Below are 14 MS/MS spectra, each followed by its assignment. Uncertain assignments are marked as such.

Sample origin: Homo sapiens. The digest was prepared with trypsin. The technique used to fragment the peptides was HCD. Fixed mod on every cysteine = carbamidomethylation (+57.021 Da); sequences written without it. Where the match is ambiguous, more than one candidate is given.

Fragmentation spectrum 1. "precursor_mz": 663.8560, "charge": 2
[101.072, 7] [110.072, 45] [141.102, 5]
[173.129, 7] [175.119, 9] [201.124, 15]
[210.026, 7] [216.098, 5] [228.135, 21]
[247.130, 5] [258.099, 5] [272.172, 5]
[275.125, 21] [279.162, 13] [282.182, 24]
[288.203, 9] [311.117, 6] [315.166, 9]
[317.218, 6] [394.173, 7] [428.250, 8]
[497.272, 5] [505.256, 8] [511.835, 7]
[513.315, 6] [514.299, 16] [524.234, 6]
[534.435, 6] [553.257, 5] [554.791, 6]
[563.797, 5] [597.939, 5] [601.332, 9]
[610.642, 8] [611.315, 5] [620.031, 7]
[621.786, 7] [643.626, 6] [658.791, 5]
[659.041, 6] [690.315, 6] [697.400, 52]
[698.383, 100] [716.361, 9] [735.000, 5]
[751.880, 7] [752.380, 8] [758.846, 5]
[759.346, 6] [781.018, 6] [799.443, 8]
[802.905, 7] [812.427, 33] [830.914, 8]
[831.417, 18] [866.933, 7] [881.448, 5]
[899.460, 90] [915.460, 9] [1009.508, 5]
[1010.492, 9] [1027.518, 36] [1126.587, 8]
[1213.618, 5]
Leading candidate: LSVQSNPSPQ[Deamidated]LR
Conf.: 98%
PTMs: deamidation on Q10
Precursor mass error: +2.6 ppm
Share of listed intensity explained: 56%
Neutral mass: 1325.697 Da
Order not shown by the fragments: P9-Q10
Annotated peaks: 101.072: immonium Q, 173.129: a2, 175.119: y1, 201.124: b2, 216.098: int. QS, 228.135: int. VQ, 282.182: b3-H2O, 288.203: y2, 315.166: int. SVQ, 428.250: b4, 497.272: b5-H2O, 505.256: y9-H2O++, 514.299: y4, 554.791: y10-H2O++, 563.797: y10++, 601.332: y5, 611.315: b6-H2O, 698.383: y6, 812.427: y7, 881.448: y8-H2O, 899.460: y8, 1009.508: y9-H2O, 1010.492: y9-NH3, 1027.518: y9, 1126.587: y10, 1213.618: y11

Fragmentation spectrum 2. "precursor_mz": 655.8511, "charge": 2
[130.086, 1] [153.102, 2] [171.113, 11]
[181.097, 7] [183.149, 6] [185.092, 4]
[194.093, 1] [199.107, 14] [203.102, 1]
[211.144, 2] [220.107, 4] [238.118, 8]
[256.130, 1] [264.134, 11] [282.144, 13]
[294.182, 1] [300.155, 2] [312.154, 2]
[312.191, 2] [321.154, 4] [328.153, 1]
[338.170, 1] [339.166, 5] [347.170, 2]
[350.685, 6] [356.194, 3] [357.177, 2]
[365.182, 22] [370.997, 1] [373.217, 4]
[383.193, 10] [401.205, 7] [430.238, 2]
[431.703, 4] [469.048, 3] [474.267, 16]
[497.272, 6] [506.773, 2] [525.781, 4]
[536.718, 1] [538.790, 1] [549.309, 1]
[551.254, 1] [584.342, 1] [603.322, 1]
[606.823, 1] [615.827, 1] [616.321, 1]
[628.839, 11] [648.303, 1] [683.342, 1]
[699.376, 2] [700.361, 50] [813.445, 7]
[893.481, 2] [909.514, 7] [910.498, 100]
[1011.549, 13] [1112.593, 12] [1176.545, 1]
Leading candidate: TPTTPLPQ[Deamidated]TPTR
Conf.: 99%
PTMs: deamidation on Q8
Precursor mass error: -0.1 ppm
Share of listed intensity explained: 72%
Protein: Fibroblast growth factor receptor substrate 2 (FRS2, Q8WU20)
Neutral mass: 1309.688 Da
Order not shown by the fragments: T1-P2, P7-Q8, P10-R12
Annotated peaks: 171.113: a2, 181.097: b2-H2O, 183.149: int. PL-CO, 185.092: int. TT-H2O, 199.107: b2, 203.102: int. TT, 211.144: int. PL, 282.144: b3-H2O, 294.182: int. TPL-H2O, 300.155: b3, 312.191: int. TPL, 350.685: y6++, 356.194: y3-NH3, 373.217: y3, 383.193: b4-H2O, 401.205: b4, 474.267: y4, 497.272: y9-H2O++, 683.342: y6-NH3, 700.361: y6, 813.445: y7, 910.498: y8, 1011.549: y9, 1112.593: y10

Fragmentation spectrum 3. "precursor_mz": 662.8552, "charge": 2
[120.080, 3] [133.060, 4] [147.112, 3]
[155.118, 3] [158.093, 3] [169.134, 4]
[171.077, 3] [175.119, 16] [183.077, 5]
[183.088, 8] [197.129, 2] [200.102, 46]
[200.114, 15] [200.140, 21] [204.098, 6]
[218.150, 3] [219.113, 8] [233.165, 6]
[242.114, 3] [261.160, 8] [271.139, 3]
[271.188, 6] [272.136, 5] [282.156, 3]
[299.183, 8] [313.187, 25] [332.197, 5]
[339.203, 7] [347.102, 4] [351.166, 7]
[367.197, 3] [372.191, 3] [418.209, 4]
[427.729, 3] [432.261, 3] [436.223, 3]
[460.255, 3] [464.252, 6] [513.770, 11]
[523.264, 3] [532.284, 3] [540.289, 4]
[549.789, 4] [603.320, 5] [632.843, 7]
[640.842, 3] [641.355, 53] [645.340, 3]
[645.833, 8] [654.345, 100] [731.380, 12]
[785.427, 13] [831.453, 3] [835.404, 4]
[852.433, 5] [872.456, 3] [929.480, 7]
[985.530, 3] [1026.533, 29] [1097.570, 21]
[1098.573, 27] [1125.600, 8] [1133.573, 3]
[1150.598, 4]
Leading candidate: [Carbamyl]-RVPGSPTNLANR
Conf.: 99%
PTMs: carbamylation on the N-terminus
Precursor mass error: -3.7 ppm
Share of listed intensity explained: 43%
Protein: Basement membrane-specific heparan sulfate proteoglycan core protein (HSPG2, P98160)
Neutral mass: 1323.696 Da
Order not shown by the fragments: P6-N8, L9-N11
Annotated peaks: 158.093: y1-NH3, 169.134: int. VP-CO, 175.119: y1, 197.129: int. VP, 200.114: b1, 242.114: int. PGS, 271.188: a2, 272.136: y2-NH3, 282.156: b2-NH3, 299.183: b2, 418.209: b8-NH3++, 427.729: y8-H2O++, 513.770: y10++, 523.264: b5-NH3, 540.289: b5, 654.345: parent-NH3++, 785.427: y7, 835.404: b8-NH3, 852.433: b8, 872.456: y8, 929.480: y9, 1026.533: y10, 1125.600: y11, 1133.573: b11-NH3, 1150.598: b11

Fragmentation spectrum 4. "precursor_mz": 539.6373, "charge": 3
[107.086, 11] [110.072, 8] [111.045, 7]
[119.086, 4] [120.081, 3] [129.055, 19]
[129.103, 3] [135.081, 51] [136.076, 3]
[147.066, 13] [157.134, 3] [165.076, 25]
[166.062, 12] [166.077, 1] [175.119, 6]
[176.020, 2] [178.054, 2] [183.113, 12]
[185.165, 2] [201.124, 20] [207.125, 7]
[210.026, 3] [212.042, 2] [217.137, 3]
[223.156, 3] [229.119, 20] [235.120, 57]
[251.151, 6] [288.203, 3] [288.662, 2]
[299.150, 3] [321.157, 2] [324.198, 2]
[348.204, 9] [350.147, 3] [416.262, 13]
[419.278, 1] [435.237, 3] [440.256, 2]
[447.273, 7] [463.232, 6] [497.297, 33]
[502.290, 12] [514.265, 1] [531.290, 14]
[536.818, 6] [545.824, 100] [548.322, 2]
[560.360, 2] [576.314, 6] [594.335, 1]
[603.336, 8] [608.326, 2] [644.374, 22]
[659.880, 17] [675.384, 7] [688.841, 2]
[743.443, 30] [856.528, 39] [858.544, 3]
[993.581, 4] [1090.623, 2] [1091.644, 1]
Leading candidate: [Acetyl]-AGKLDPHLVLDQLR
Conf.: 90%
PTMs: acetylation on the N-terminus
Precursor mass error: -9.0 ppm
Share of listed intensity explained: 67%
Neutral mass: 1615.890 Da
Order not shown by the fragments: A1-K3
Annotated peaks: 110.072: immonium H, 175.119: y1, 201.124: int. LD-CO, 207.125: int. PH-CO, 223.156: int. HL-CO, 229.119: int. LD, 235.120: int. PH, 251.151: int. HL, 288.203: y2, 348.204: int. PHL, 350.147: int. DPH, 416.262: y3, 440.256: y11+++, 447.273: int. PHLV, 463.232: int. LDPH, 497.297: y8++, 514.265: y4-NH3, 531.290: y4, 536.818: y9-H2O++, 545.824: y9++, 560.360: int. PHLVL, 594.335: y10-H2O++, 603.336: y10++, 644.374: y5, 659.880: y11++, 675.384: int. PHLVLD, 743.443: y6, 856.528: y7, 993.581: y8

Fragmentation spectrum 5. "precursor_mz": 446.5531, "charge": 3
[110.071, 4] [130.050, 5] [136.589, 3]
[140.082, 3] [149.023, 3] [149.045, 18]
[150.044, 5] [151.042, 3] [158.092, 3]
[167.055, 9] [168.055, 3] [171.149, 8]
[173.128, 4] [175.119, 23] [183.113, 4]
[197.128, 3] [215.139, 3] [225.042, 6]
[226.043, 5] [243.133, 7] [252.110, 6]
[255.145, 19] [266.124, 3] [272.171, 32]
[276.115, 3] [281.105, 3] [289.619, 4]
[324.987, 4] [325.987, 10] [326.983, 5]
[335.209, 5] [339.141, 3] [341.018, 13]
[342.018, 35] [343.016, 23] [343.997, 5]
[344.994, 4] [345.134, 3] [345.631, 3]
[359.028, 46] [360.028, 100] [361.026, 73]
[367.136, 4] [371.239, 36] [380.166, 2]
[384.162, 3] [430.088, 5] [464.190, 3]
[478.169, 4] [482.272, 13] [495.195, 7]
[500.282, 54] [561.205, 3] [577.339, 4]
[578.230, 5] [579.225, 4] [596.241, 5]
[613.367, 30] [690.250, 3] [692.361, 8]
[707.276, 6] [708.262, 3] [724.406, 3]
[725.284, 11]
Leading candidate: NN[Deamidated]HQTELEVPR
Conf.: 65%
Close rivals: N[Deamidated]NHQTELEVPR - 35%
Protein: Fibroblast growth factor receptor substrate 2 (FRS2, Q8WU20)
Neutral mass: 1336.637 Da
Annotated peaks under the best match: 110.071: immonium H, 136.589: y2++, 158.092: y1-NH3, 175.119: y1, 255.145: y2-NH3, 272.171: y2, 289.619: b5-H2O++, 339.141: a3, 367.136: b3, 371.239: y3, 478.169: b4-NH3, 482.272: y4-H2O, 495.195: b4, 500.282: y4, 578.230: b5-H2O, 596.241: b5, 613.367: y5, 707.276: b6-H2O, 708.262: b6-NH3, 725.284: b6

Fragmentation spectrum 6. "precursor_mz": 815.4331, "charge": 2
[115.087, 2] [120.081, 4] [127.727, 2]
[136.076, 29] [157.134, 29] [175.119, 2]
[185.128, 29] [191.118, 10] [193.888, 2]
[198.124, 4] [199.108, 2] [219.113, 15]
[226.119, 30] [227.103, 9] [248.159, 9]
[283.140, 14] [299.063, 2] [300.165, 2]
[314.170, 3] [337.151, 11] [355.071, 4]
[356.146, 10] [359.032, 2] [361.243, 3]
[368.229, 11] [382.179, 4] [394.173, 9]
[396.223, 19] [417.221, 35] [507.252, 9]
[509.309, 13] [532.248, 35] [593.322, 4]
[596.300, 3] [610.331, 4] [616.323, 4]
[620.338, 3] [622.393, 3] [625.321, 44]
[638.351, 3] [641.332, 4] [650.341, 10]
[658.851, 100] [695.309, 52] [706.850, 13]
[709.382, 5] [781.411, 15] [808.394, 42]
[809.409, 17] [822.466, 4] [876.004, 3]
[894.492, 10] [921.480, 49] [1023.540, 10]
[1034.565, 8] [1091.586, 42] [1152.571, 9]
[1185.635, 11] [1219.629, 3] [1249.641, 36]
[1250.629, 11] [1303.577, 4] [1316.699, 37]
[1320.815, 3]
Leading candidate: ALEPQGLLLYN[Deamidated]GNAR
Conf.: 99%
PTMs: deamidation on N11
Precursor mass error: -0.4 ppm
Share of listed intensity explained: 66%
Protein: Agrin (AGRN, O00468)
Neutral mass: 1628.852 Da
Order not shown by the fragments: A1-L2, G12-A14
Annotated peaks: 136.076: immonium Y, 157.134: a2, 175.119: y1, 185.128: b2, 198.124: int. PQ-CO, 199.108: int. EP-CO, 226.119: int. PQ, 227.103: int. EP, 283.140: int. PQG, 314.170: b3, 396.223: int. PQGL, 417.221: y4, 509.309: int. PQGLL, 532.248: y5, 596.300: b6, 610.331: y11++, 622.393: int. PQGLLL, 650.341: y12-NH3++, 658.851: y12++, 695.309: y6, 709.382: b7, 808.394: y7, 822.466: b8, 921.480: y8, 1034.565: y9, 1091.586: y10, 1219.629: y11, 1316.699: y12

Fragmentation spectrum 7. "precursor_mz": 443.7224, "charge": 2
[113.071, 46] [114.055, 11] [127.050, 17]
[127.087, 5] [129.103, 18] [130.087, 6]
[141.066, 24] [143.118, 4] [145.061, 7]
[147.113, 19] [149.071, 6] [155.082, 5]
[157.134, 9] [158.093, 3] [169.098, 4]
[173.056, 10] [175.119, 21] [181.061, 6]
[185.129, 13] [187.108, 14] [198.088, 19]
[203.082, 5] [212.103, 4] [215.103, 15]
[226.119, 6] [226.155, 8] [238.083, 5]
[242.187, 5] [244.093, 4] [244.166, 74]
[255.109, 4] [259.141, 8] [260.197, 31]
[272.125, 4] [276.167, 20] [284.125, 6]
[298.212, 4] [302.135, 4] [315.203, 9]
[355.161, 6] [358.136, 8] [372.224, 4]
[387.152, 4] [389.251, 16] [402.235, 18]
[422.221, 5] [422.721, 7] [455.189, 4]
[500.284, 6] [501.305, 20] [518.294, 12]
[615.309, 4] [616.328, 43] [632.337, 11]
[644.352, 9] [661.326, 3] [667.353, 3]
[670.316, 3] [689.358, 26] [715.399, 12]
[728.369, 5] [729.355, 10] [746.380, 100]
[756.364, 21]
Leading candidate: [Carbamyl]-PGGNEITR
Conf.: 99%
PTMs: carbamylation on the N-terminus
Precursor mass error: -0.2 ppm
Share of listed intensity explained: 42%
Protein: Fibrinogen alpha chain (FGA, P02671)
Neutral mass: 885.430 Da
Order not shown by the fragments: none
Annotated peaks: 113.071: a1, 141.066: b1, 158.093: y1-NH3, 175.119: y1, 198.088: b2, 244.093: int. NE, 255.109: b3, 259.141: y2-NH3, 276.167: y2, 358.136: int. GGNE, 372.224: y3-NH3, 389.251: y3, 500.284: y4-H2O, 518.294: y4, 615.309: y5-NH3, 632.337: y5, 689.358: y6, 728.369: y7-H2O, 729.355: y7-NH3, 746.380: y7

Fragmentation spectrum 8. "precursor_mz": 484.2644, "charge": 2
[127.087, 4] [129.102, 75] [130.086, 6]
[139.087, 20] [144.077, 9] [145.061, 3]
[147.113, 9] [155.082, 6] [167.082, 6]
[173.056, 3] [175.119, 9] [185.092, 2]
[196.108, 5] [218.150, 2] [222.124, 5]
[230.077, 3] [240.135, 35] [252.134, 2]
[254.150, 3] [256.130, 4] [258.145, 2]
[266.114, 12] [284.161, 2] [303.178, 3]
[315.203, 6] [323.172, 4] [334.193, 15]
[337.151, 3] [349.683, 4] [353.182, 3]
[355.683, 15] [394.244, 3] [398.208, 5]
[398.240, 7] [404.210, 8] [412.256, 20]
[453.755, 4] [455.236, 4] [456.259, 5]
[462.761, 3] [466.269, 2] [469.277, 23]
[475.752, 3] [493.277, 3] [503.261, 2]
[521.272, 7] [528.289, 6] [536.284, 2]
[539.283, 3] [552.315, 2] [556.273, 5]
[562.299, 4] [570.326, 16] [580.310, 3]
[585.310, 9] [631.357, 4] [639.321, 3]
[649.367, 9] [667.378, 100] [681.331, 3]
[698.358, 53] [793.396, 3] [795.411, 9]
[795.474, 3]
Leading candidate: [Carbamyl]-EKPTGPPAK
Conf.: 99%
PTMs: carbamylation on the N-terminus
Precursor mass error: +0.8 ppm
Share of listed intensity explained: 54%
Protein: Allograft inflammatory factor 1 (AIF1, P55008)
Neutral mass: 966.514 Da
Order not shown by the fragments: none
Annotated peaks: 129.102: y1-H2O, 130.086: y1-NH3, 145.061: a1, 147.113: y1, 173.056: b1, 218.150: y2, 252.134: int. GPP, 256.130: int. PTG, 315.203: y3, 323.172: int. GPPA, 334.193: y7++, 353.182: int. PTGP, 394.244: y4-H2O, 398.208: b3, 398.240: y8++, 412.256: y4, 469.277: y5, 475.752: parent-NH3++, 521.272: int. PTGPPA, 552.315: y6-H2O, 556.273: b5, 570.326: y6, 649.367: y7-H2O, 667.378: y7, 795.474: y8

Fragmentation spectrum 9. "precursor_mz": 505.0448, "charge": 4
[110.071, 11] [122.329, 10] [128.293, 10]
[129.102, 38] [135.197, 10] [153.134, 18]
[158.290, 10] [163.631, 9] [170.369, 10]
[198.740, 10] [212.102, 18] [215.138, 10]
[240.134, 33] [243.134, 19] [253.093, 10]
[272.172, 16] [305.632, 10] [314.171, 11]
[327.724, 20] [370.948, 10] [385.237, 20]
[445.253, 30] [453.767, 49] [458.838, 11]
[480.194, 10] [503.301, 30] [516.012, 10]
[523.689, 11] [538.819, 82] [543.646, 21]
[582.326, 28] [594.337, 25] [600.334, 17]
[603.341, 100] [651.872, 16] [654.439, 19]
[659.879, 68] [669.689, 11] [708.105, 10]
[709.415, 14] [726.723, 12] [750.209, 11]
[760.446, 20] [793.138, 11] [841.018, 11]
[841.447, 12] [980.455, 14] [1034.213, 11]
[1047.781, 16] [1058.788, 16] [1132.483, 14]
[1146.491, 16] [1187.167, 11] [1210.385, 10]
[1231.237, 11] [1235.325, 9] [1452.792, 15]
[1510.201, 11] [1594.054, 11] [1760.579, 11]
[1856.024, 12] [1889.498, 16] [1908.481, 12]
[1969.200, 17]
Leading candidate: Q[Deamidated]KLQTVLEAVHDLLRPR
Conf.: 95%
PTMs: deamidation on Q1
Precursor mass error: +1.0 ppm
Share of listed intensity explained: 52%
Protein: Beta-parvin (PARVB, Q9HBI1)
Neutral mass: 2016.150 Da
Order not shown by the fragments: Q1-T5, L13-R15, P16-R17
Annotated peaks: 110.071: immonium H, 215.138: int. LE-CO, 240.134: b2-H2O, 243.134: int. LE, 253.093: int. HD, 272.172: y2, 314.171: int. LEA, 327.724: y5++, 385.237: y6++, 445.253: y7-NH3++, 453.767: y7++, 503.301: y8++, 538.819: y9++, 582.326: b5-H2O, 594.337: y10-H2O++, 600.334: b5, 603.341: y10++, 654.439: y5, 659.879: y11++, 709.415: y12++

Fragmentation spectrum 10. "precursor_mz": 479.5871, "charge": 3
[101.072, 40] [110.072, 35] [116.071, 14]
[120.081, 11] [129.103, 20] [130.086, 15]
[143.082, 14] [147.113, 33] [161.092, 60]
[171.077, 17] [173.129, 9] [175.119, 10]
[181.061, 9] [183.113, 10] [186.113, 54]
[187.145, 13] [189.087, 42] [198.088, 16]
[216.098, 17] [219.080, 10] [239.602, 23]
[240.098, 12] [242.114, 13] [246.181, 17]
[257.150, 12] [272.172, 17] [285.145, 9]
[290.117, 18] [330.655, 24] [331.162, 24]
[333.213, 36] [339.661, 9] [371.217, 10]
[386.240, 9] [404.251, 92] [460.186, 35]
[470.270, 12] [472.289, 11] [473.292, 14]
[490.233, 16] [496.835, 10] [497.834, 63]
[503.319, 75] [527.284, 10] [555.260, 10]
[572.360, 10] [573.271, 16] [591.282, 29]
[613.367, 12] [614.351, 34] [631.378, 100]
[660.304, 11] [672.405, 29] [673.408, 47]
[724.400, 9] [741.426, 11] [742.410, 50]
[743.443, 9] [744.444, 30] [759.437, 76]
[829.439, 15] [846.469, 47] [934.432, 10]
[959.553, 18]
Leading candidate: TSAAM[Oxidation]LSQQVASVK
Conf.: 99%
PTMs: oxidation on M5
Precursor mass error: +3.7 ppm
Share of listed intensity explained: 66%
Protein: Mitotic deacetylase-associated SANT domain protein (MIDEAS, Q6PJG2)
Neutral mass: 1435.739 Da
Order not shown by the fragments: T1-S2
Annotated peaks: 101.072: immonium Q, 129.103: y1-H2O, 130.086: y1-NH3, 143.082: int. AA, 147.113: y1, 161.092: a2, 171.077: b2-H2O, 189.087: b2, 198.088: int. SQ-H2O, 216.098: int. SQ, 219.080: int. AM[Oxidation], 242.114: b3-H2O, 246.181: y2, 290.117: int. AAM[Oxidation], 331.162: b4, 333.213: y3, 371.217: y7-H2O++, 386.240: y4-H2O, 404.251: y4, 460.186: b5-H2O, 503.319: y5, 527.284: b6-CH4SO, 573.271: b6-H2O, 591.282: b6, 613.367: y6-H2O, 614.351: y6-NH3, 631.378: y6, 660.304: b7-H2O, 741.426: y7-H2O, 742.410: y7-NH3, 759.437: y7, 829.439: y8-NH3, 846.469: y8, 934.432: b9, 959.553: y9

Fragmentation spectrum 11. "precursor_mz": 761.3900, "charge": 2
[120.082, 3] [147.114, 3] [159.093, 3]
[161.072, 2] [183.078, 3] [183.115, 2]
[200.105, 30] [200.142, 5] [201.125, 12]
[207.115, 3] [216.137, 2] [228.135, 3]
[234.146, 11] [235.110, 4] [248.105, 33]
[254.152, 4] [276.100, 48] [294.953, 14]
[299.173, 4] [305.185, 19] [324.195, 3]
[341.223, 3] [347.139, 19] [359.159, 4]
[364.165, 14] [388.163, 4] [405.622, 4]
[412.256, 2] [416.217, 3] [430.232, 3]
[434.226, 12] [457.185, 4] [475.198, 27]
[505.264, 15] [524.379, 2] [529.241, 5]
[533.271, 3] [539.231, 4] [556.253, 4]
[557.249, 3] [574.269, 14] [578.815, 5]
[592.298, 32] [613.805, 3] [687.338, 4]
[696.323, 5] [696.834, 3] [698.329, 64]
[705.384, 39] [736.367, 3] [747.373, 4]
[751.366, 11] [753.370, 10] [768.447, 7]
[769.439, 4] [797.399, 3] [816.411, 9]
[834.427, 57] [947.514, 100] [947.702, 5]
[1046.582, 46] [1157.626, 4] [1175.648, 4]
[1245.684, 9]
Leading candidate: [Acetyl]-SFAQVLELSAEASK
Conf.: 90%
PTMs: acetylation on the N-terminus
Precursor mass error: -4.5 ppm
Share of listed intensity explained: 55%
Protein: HAUS augmin-like complex subunit 8 (HAUS8, Q9BT25)
Neutral mass: 1520.765 Da
Order not shown by the fragments: S1-F2, A3-Q4
Annotated peaks: 120.082: immonium F, 147.114: y1, 183.115: int. LS-H2O, 200.105: int. AQ, 200.142: int. QV-CO, 201.125: int. LS, 216.137: y2-H2O, 228.135: int. QV, 234.146: y2, 299.173: int. AQV, 305.185: y3, 341.223: int. QVL, 359.159: int. SAEA, 412.256: int. AQVL, 416.217: y4-H2O, 434.226: y4, 505.264: y5, 578.815: y11-H2O++, 592.298: y6, 705.384: y7, 816.411: y8-H2O, 834.427: y8, 947.514: y9, 1046.582: y10, 1157.626: y11-NH3, 1245.684: y12

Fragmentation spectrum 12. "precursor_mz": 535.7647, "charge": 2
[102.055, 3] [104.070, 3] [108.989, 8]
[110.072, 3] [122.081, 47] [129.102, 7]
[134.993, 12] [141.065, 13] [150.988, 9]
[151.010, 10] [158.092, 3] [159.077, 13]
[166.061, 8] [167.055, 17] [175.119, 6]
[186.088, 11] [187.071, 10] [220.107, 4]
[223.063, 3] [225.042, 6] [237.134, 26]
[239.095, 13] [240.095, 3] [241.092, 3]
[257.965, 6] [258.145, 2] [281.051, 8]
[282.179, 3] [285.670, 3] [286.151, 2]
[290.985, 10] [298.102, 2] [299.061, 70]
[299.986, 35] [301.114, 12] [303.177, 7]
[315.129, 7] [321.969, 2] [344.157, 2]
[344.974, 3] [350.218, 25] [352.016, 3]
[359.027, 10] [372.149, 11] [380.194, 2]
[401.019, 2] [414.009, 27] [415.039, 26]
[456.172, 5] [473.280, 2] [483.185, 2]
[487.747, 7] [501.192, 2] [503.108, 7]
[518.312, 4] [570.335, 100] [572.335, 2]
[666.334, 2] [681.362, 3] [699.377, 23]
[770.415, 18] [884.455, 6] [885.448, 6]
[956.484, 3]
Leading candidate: N[Deamidated]ANAEPAVQR
Conf.: 65%
Close rivals: NAN[Deamidated]AEPAVQR - 30%
Protein: CD99 antigen (CD99, P14209)
Neutral mass: 1069.515 Da
Annotated peaks under the best match: 102.055: immonium E, 158.092: y1-NH3, 159.077: a2, 175.119: y1, 187.071: b2, 285.670: y5++, 286.151: y2-NH3, 301.114: b3, 303.177: y2, 315.129: int. NAE, 344.157: a4, 372.149: b4, 473.280: y4, 483.185: b5-H2O, 501.192: b5, 570.335: y5, 681.362: y6-H2O, 699.377: y6, 770.415: y7, 884.455: y8

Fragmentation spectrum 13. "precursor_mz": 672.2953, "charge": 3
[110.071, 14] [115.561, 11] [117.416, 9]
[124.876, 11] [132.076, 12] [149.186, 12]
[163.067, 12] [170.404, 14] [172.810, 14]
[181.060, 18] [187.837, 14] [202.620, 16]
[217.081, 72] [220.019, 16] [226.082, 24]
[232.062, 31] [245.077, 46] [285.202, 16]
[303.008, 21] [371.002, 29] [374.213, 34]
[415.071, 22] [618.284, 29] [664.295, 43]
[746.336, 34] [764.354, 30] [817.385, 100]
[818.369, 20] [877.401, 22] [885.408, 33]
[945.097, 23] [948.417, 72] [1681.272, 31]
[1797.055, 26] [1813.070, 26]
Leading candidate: DENQSINHQMAQEDAQR via the M+1 peak
Conf.: 90%
PTMs: none
Share of listed intensity explained: 53%
Protein: Annexin A7 (ANXA7, P20073)
Neutral mass: 2013.864 Da (M+1 peak)
Order not shown by the fragments: D1-E2, N3-Q4, S5-I6, N7-Q9, E13-D14, A15-R17
Annotated peaks: 110.071: immonium H, 217.081: a2, 245.077: b2, 374.213: y3, 618.284: y5, 664.295: y11++, 746.336: y6, 764.354: y13++, 817.385: y7, 885.408: y15++, 948.417: y8

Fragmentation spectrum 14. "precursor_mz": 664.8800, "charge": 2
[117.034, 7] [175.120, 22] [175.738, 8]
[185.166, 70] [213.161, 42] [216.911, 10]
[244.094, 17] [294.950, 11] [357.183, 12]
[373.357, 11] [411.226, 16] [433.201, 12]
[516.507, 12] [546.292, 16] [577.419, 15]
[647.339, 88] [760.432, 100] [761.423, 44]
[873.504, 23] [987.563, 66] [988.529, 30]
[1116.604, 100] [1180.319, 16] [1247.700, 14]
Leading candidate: VLQ[Deamidated]NLLTIEER
Conf.: 70%
Close rivals: VLQN[Deamidated]LLTIEER - 30%
Protein: G1/S-specific cyclin-D2 (CCND2, P30279)
Neutral mass: 1327.745 Da
Annotated peaks under the best match: 175.120: y1, 185.166: a2, 213.161: b2, 244.094: int. Q[Deamidated]N, 433.201: y3, 546.292: y4, 647.339: y5, 760.432: y6, 873.504: y7, 987.563: y8, 1116.604: y9